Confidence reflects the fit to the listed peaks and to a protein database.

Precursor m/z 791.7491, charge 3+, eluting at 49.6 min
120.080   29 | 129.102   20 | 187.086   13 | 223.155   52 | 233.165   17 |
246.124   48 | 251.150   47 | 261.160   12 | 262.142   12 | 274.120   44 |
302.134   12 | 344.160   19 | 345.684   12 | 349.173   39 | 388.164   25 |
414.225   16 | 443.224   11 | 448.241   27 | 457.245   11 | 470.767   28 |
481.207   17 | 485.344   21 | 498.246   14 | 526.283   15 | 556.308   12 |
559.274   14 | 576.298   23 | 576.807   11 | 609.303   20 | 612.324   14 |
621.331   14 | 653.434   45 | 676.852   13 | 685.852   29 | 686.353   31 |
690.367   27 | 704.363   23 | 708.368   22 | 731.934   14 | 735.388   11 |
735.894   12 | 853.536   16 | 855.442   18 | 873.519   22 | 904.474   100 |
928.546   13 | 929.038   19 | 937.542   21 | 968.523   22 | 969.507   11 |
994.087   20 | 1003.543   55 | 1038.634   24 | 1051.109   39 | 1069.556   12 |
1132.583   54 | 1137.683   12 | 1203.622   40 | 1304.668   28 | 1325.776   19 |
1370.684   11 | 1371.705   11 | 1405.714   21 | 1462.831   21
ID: HIDDKVFLTTAEVISQQVSDK
Confidence in the match: 0.99
Not ruled out: nothing close
Calculated mass: 2372.2224 Da
Mass error: +1.3 ppm
Explained intensity: 63%
Backbone bonds with an ion: 16 of 20
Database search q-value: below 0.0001
Species: Mus musculus
Order not shown by the fragments: H1-I2, I14-S15, D20-K21
Peak assignments:
120.080 → imm. F
129.102 → y1-H2O
223.155 → a2
233.165 → int. FL-CO
251.150 → b2
261.160 → int. FL
262.142 → y2
302.134 → int. TAE
345.684 → b6-H2O 2+
349.173 → y3
443.224 → int. SQQV
448.241 → y4
481.207 → b4
526.283 → b9-H2O 2+
559.274 → y5-NH3
576.298 → y5
576.807 → b10-H2O 2+
609.303 → b5
612.324 → b11-H2O 2+
621.331 → b11 2+
676.852 → b12-H2O 2+
685.852 → b12 2+
686.353 → y6-H2O
690.367 → b6-H2O
704.363 → y6
708.368 → b6
735.388 → b13 2+
735.894 → b13 2+ M+1
855.442 → b7
904.474 → y8
968.523 → b8
1003.543 → y9
1069.556 → b9
1132.583 → y10
1203.622 → y11
1304.668 → y12
1370.684 → b12
1405.714 → y13
Likely interfering peptide: SWNIQALVHSTVGQSLPAPLKK/3 at m/z 792.12, with b2 274.120, b3 388.164, y4 485.344, y6 653.434, y10 1038.634, y13 1325.776, y14 1462.831

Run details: Species: Mus musculus. The study asks how amino acids regulate ammonia removal and shows that SIRT4 removes lysine carbamylation from ornithine transcarbamylase (OTC K307) to inactivate it. These two runs are carbamyl-lysine-enriched peptide analyses of mouse liver, used to screen for carbamylated proteins. Sample conditions: material: liver; extract: carbamyl-lysine peptide immunoenrichment. The peptides come from proteins digested with trypsin. Mass spectrometer Orbitrap Fusion Lumos, fragmentation HCD.